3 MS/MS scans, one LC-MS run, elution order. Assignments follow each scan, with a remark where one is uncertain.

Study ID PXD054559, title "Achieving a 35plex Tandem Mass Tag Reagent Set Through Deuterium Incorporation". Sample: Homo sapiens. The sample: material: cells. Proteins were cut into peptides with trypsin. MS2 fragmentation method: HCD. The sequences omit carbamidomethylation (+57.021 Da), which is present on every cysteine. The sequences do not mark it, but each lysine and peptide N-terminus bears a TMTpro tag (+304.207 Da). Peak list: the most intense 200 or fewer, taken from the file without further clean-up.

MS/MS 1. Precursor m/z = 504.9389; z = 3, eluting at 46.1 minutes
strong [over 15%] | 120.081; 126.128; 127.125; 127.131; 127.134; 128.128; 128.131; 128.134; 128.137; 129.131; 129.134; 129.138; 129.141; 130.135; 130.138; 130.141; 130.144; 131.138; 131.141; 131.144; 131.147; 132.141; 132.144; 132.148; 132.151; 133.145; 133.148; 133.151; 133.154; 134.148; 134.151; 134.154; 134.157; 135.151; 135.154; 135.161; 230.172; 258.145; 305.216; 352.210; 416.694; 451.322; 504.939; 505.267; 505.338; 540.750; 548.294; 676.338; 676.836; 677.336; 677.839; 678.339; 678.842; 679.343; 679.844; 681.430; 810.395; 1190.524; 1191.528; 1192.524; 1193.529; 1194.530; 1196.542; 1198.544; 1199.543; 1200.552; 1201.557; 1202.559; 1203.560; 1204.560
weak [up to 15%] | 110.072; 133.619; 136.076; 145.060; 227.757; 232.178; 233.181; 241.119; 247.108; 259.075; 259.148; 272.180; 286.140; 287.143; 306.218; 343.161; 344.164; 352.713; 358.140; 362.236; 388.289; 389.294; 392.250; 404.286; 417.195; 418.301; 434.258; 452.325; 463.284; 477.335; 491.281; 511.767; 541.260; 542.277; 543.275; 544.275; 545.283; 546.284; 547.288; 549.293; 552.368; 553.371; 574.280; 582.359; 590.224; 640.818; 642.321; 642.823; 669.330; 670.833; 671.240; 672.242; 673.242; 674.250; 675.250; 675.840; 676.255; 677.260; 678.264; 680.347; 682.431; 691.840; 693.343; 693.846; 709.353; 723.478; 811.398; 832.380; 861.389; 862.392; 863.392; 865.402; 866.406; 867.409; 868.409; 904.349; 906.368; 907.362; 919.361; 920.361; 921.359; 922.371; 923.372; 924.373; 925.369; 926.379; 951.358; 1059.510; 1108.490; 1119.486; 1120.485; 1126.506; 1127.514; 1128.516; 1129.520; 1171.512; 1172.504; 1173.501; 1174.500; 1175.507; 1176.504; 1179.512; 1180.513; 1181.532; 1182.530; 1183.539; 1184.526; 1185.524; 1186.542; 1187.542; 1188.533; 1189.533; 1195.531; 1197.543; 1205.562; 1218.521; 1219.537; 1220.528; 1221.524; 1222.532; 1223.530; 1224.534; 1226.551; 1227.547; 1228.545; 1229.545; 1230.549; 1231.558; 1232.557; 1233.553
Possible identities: {"GEGFDVMK + a sodium ion in place of a proton (+21.982 Da) (site open)": 0.40}
Interpreted peaks: y1 (451.322), y2 (582.359), y3 (681.430), y6^2 (511.767), b1 (362.236), b2 (491.281), b3 (548.294), b5 (832.380), a2 (463.284), precursor^3 (504.939), imm F (120.081), whole tag (305.216), tag reporter (126.128), tag reporter (127.125), tag reporter (127.131), tag reporter (127.134), tag reporter (128.128), tag reporter (128.131), tag reporter (128.134), tag reporter (128.137), tag reporter (129.131), tag reporter (129.134), tag reporter (129.138), tag reporter (129.141), tag reporter (130.135), tag reporter (130.138), tag reporter (130.141), tag reporter (130.144), tag reporter (131.138), tag reporter (131.141), tag reporter (131.144), tag reporter (131.147), tag reporter (132.141), tag reporter (132.144), tag reporter (132.148), tag reporter (132.151), tag reporter (133.145), tag reporter (133.148), tag reporter (133.151), tag reporter (133.154), tag reporter (134.148), tag reporter (134.151), tag reporter (134.154), tag reporter (134.157), tag reporter (135.151), tag reporter (135.154), tag reporter (135.161), whole tag isotope (306.218), y1 isotope (452.325), b3 isotope (549.293), y3 isotope (682.431)

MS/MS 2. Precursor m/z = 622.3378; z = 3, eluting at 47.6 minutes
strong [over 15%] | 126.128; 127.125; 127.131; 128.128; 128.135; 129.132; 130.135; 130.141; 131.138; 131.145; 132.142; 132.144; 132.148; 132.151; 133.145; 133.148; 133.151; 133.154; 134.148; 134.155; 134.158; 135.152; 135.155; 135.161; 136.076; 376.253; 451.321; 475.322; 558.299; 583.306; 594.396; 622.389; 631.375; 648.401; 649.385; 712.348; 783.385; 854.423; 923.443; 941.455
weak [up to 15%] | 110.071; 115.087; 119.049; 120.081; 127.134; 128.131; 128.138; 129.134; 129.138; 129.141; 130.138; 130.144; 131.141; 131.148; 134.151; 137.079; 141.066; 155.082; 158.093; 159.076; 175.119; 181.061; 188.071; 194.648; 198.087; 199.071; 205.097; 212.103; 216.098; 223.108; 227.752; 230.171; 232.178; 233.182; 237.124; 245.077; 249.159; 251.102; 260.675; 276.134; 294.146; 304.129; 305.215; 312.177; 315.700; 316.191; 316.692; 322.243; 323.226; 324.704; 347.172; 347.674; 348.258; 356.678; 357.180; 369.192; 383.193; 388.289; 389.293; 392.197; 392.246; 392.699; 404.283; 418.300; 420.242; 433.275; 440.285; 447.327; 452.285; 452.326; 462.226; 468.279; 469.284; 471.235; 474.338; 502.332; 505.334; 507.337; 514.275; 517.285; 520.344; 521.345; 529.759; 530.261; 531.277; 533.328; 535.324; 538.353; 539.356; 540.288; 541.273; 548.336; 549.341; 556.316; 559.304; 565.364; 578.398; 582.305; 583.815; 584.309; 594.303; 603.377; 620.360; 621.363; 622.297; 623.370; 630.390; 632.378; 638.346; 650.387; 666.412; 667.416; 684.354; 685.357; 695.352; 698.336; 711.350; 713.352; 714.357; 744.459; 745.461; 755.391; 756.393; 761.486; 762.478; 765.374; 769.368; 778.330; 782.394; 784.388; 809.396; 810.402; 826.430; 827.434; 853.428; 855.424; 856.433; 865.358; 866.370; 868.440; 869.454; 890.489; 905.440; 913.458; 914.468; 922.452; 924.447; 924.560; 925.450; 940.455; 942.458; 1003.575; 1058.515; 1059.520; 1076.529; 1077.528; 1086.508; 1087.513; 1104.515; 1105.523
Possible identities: unassigned

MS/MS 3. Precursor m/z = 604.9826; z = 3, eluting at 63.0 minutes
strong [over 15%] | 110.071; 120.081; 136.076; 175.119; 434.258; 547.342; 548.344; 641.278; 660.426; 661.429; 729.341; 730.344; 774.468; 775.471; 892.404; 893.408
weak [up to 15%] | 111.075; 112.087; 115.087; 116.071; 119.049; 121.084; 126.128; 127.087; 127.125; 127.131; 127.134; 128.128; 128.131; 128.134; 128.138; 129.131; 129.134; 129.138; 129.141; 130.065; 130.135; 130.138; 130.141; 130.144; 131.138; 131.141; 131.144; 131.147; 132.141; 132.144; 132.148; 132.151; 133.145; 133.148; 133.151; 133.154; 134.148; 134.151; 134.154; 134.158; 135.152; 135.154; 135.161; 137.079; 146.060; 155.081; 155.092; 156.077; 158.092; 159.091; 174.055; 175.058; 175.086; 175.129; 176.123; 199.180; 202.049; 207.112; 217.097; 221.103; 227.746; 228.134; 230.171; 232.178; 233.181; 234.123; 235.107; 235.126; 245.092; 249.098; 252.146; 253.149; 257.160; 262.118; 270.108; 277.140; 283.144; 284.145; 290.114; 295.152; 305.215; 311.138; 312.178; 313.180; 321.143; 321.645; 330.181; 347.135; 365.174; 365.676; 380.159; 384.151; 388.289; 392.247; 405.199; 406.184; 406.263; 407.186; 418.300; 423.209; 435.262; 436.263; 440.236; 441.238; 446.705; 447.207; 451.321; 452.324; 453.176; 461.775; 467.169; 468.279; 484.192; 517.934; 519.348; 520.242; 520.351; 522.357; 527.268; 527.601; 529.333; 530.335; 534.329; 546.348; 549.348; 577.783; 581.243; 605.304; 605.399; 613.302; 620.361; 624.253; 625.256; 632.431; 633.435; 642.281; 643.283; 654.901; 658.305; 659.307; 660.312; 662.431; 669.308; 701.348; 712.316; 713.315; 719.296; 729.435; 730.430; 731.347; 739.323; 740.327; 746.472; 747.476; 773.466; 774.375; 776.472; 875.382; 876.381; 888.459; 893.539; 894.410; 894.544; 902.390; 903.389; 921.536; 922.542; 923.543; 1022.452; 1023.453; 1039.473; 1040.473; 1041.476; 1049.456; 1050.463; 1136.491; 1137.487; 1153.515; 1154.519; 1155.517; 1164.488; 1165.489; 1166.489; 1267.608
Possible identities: {"ELLNFYAW(diox)QHR": 0.90}
Interpreted peaks: y1 (175.119), y2 (312.178), y3 (440.236), y4 (658.305), y5 (729.341), y5^2 (365.174), y6 (892.404), y6^2 (446.705), y7 (1039.473), y7^2 (520.242), y8 (1153.515), b1 (434.258), b2 (547.342), b3 (660.426), b4 (774.468), b5 (921.536), y1-NH3 (158.092), y2-NH3 (295.152), y3-NH3 (423.209), y4-NH3 (641.278), y4-NH3^2 (321.143), y5-NH3 (712.316), y6-NH3 (875.382), y7-NH3 (1022.452), y8-NH3 (1136.491), b2-H2O (529.333), a1 (406.263), a2 (519.348), a3 (632.431), a4 (746.472), a5 (893.539), internal-YA-CO (207.112), internal-LN (228.134), internal-NF-CO (234.123), internal-YA (235.107), internal-NF (262.118), internal-FY-CO (283.144), internal-AW(diox) (290.114), internal-FY (311.138), internal-W(diox)Q (347.135), internal-YAW(diox) (453.176), internal-W(diox)QH (484.192), imm H (110.071), imm R-NH3 (112.087), imm F (120.081), imm Y (136.076), imm W (159.091), whole tag (305.215), tag reporter (126.128), tag reporter (127.125), tag reporter (127.131), tag reporter (127.134), tag reporter (128.128), tag reporter (128.131), tag reporter (128.134), tag reporter (128.138), tag reporter (129.131), tag reporter (129.134), tag reporter (129.138), tag reporter (129.141), tag reporter (130.135), tag reporter (130.138), tag reporter (130.141), tag reporter (130.144), tag reporter (131.138), tag reporter (131.141), tag reporter (131.144), tag reporter (131.147), tag reporter (132.141), tag reporter (132.144), tag reporter (132.148), tag reporter (132.151), tag reporter (133.145), tag reporter (133.148), tag reporter (133.151), tag reporter (133.154), tag reporter (134.148), tag reporter (134.151), tag reporter (134.154), tag reporter (134.158), tag reporter (135.152), tag reporter (135.154), tag reporter (135.161), imm H isotope (111.075), imm F isotope (121.084), imm Y isotope (137.079), y1 isotope (176.123), internal-NF-CO isotope (235.126), internal-FY-CO isotope (284.145), y2 isotope (313.180), y5^2 isotope (365.676), b1 isotope (435.262), b1 2nd isotope (436.263), y3 isotope (441.238), y6^2 isotope (447.207), a2 isotope (520.351), b2-H2O isotope (530.335), b2 isotope (548.344), b2 2nd isotope (549.348), a3 isotope (633.435), y4-NH3 isotope (642.281), y4-NH3 2nd isotope (643.283), y4 isotope (659.307), y4 2nd isotope (660.312), b3 isotope (661.429), b3 2nd isotope (662.431), y5-NH3 isotope (713.315), y5 isotope (730.344), y5 2nd isotope (731.347), a4 isotope (747.476), b4 isotope (775.471), b4 2nd isotope (776.472), y6-NH3 isotope (876.381), y6 isotope (893.408), y6 2nd isotope (894.410), a5 isotope (894.544), b5 isotope (922.542), b5 2nd isotope (923.543), y7-NH3 isotope (1023.453)